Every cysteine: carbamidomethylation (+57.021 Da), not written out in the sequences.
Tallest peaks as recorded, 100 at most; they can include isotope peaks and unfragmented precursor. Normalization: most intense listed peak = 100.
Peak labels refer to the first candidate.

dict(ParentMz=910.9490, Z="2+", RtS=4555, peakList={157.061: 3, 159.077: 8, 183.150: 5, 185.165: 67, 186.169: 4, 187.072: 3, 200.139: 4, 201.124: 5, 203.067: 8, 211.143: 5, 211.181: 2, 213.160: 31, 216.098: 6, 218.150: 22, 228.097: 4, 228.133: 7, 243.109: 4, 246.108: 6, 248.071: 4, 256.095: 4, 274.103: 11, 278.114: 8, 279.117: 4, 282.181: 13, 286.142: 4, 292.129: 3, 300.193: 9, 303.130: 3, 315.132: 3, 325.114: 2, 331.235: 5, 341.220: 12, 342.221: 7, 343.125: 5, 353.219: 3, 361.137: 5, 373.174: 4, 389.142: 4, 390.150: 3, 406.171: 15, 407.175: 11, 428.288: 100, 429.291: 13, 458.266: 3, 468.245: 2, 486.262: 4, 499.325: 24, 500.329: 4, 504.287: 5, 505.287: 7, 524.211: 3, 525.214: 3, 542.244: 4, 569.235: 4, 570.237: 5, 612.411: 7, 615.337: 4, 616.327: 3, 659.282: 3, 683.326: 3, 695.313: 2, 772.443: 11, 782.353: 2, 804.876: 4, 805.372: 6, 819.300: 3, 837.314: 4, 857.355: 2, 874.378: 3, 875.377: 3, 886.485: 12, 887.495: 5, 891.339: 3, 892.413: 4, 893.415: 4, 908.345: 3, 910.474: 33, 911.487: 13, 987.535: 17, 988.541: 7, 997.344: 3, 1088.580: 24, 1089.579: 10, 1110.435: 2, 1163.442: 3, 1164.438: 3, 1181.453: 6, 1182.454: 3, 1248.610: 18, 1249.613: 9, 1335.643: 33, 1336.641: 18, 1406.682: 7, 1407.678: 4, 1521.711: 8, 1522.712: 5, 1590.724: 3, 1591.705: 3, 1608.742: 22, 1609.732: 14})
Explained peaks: 218.150 -> y2 +AK | 331.235 -> y3 +L | 428.288 -> y4 +P | 499.325 -> y5 +A | 612.411 -> y6 +L | 772.443 -> y7 +C | 886.485 -> y8 +N | 987.535 -> y9 +T | 1088.580 -> y10 +T | 1248.610 -> y11 +C | 1335.643 -> y12 +S | 1406.682 -> y13 +A | 1521.711 -> y14 +N(+0.98) | 1608.742 -> y15 +S | 804.876 -> y15²⁺ | 213.160 -> b2 +VI | 300.193 -> b3 +S | 486.262 -> b5 +N(+0.98)A | 200.139 -> y2-H2O | 201.124 -> y2-NH3 | 1590.724 -> y15-H2O | 1591.705 -> y15-NH3 | 282.181 -> b3-H2O | 468.245 -> b5-H2O | 185.165 -> a2 | 458.266 -> a5 | 159.077 -> internal AS | 183.150 -> internal PL-CO | 187.072 -> internal N(+0.98)A | 203.067 -> internal SN(+0.98) | 211.143 -> internal PL | 216.098 -> internal TN | 248.071 -> internal SC | 256.095 -> internal SN(+0.98)A-H2O | 274.103 -> internal SN(+0.98)A | 353.219 -> internal APLA | 361.137 -> internal SN(+0.98)AS | 186.169 -> a2 M+1 | 429.291 -> y4 M+1 | 500.329 -> y5 M+1 | 805.372 -> y15²⁺ M+1 | 887.495 -> y8 M+1 | 988.541 -> y9 M+1 | 1089.579 -> y10 M+1 | 1249.613 -> y11 M+1 | 1336.641 -> y12 M+1 | 1407.678 -> y13 M+1 | 1522.712 -> y14 M+1 | 1609.732 -> y15 M+1
What it could be:
1. VISN(+0.98)ASCTTNCLAPLAK (confidence 0.99)
Modifications: deamidation on N4
Molecular formula: C75H129N21O27S2
Monoisotopic mass: 1819.8808 Da
Error: +1.4 ppm
Bond coverage: 14 of 16

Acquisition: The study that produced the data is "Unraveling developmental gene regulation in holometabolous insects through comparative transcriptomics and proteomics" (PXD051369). The specimen is from Bombyx mori. Sample conditions: material: whole animal; time: egg, freshly laid (white); stage: egg. The digestion used trypsin. The fragmentation method was HCD, and the measurements were made on Orbitrap Exploris 480.